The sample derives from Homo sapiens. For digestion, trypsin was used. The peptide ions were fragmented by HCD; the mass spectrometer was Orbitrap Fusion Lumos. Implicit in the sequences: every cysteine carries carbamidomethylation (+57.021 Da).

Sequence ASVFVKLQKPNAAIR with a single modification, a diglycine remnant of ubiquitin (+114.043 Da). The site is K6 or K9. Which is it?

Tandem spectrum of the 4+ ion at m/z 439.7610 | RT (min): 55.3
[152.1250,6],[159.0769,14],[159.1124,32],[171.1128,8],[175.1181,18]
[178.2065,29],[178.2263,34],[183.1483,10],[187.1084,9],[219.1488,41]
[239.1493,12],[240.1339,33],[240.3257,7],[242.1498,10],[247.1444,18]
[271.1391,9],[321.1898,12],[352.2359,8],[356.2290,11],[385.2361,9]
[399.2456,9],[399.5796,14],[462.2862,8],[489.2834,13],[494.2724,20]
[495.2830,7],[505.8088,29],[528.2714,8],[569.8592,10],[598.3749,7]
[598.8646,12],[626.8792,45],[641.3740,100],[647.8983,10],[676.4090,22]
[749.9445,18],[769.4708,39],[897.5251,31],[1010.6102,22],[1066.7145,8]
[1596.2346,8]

The site is K6: ASVFVK(+114.04)LQKPNAAIR. Localization to K6 is in line with y(9) 2+ at 505.8088, y(7) at 769.4708 and y(8) at 897.5251; localization to K9 is not.

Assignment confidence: 99%
Fragment ions: {"b(2)": 159.0769, "SV-CO internal": 159.1124, "y(1)": 175.1181, "SV internal": 187.1084, "VF-CO internal": 219.1488, "b(3)-H2O": 240.1339, "LQ internal": 242.1498, "VF internal": 247.1444, "y(6) 2+": 321.1898, "K(+114.04)L internal": 356.2290, "y(7) 2+": 385.2361, "FVK(+114.04) internal": 489.2834, "y(9) 2+": 505.8088, "y(10) 2+": 626.8792, "y(6)": 641.3740, "y(11) 2+": 676.4090, "y(12) 2+": 749.9445, "y(7)": 769.4708, "y(8)": 897.5251, "y(9)": 1010.6102}